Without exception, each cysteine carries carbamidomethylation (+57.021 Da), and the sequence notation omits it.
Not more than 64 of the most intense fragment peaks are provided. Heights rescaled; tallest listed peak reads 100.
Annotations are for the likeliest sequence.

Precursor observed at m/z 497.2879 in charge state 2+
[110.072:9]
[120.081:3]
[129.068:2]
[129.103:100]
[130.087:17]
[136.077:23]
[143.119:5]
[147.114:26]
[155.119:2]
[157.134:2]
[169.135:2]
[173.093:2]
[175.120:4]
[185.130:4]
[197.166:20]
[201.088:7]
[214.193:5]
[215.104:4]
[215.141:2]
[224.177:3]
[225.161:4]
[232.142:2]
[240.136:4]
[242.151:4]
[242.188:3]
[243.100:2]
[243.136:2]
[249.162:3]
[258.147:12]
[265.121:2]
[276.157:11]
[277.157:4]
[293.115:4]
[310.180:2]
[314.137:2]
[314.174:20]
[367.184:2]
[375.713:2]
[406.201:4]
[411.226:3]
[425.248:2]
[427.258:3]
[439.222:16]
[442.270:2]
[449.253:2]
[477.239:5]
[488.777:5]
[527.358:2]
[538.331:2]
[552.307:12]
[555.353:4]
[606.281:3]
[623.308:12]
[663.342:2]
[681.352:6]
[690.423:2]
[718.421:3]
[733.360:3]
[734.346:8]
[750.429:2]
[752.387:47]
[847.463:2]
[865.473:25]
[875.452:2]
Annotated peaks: y1 +K (147.11) | y2 +E (276.16) | y3 +Y (439.22) | y4 +L (552.31) | y5 +E (681.35) | y6 +A (752.39) | y7 +I (865.47) | b2 +KI (242.19) | b4 +AE (442.27) | b5 +L (555.35) | b6 +Y (718.42) | b7 +E (847.46) | y1-H2O (129.10) | y1-NH3 (130.09) | y2-H2O (258.15) | y5-H2O (663.34) | b2-H2O (224.18) | b2-NH3 (225.16) | b5-NH3 (538.33) | a2 (214.19) | a5 (527.36) | a6 (690.42) | prec-NH3++ (488.78) | internal IA-CO (157.13) | internal AE-CO (173.09) | internal IA (185.13) | internal AE (201.09) | internal EL-CO (215.14) | internal EL (243.14) | internal LY-CO (249.16) | internal YE-CO (265.12) | internal LY (277.16) | internal YE (293.12) | internal IAE (314.17) | internal ELY (406.20) | internal IAEL (427.26) | internal AELY (477.24) | Imm-Y (136.08)
Likeliest peptide: KIAELYEK 0.99
Precursor mass error: +7.0 ppm | Backbone bonds with an ion: 7 of 7 | Precursor neutral mass: 992.561 Da

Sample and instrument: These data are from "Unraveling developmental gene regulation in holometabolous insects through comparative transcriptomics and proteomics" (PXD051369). Species sampled: Bombyx mori. Cryo-milled whole animals lysed in LDS/DTT, short NuPAGE gel run, in-gel trypsin digestion, C18 StageTips; 50 cm C18 nanoLC, Orbitrap Exploris 480, positive mode, top-20 DDA; MaxQuant LFQ. The sample: material: whole animal; time: egg, freshly laid (white); stage: egg. The proteins were cleaved with trypsin. Acquired on Orbitrap Exploris 480 with HCD.